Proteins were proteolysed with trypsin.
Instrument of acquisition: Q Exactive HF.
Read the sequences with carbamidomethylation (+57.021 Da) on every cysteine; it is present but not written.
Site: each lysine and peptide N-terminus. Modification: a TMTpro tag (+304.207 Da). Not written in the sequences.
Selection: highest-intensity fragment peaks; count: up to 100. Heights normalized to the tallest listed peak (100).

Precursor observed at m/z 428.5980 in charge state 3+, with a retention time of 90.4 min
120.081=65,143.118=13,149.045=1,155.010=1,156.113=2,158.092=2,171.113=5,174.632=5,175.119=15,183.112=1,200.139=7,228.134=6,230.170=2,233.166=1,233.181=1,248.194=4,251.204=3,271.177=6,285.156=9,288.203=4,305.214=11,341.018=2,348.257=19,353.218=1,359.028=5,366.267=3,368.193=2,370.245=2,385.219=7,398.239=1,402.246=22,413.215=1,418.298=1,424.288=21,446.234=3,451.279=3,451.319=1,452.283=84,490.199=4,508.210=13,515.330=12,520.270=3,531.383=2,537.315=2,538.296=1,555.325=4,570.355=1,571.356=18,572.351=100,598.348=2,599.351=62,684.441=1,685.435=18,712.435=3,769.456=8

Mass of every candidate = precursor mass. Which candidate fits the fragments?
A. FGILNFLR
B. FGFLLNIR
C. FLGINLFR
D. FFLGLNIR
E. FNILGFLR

FFLGLNIR, listed as D. Match counts for b and y ions: 3 for A, 6 for B, 2 for C, 10 for D and 3 for E.

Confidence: confident
Fragment annotation: y5 = 572.351, b1 = 452.283, F immonium = 120.081, b2 = 599.351, y3 = 402.246, a1 = 424.288, a2 = 571.356, y6 = 685.435, y1 = 175.119, internal LG-CO = 143.118, y4 = 515.330, cleaved tag = 305.214, internal GLN = 285.156, b4 = 769.456, y3-NH3 = 385.219, internal LN-CO = 200.139, y2-NH3 = 271.177, internal LN = 228.134, internal LG = 171.113, y2 = 288.203, y5-NH3 = 555.325, b3 = 712.435, y1-NH3 = 158.092, internal LGLN = 398.239, a3 = 684.441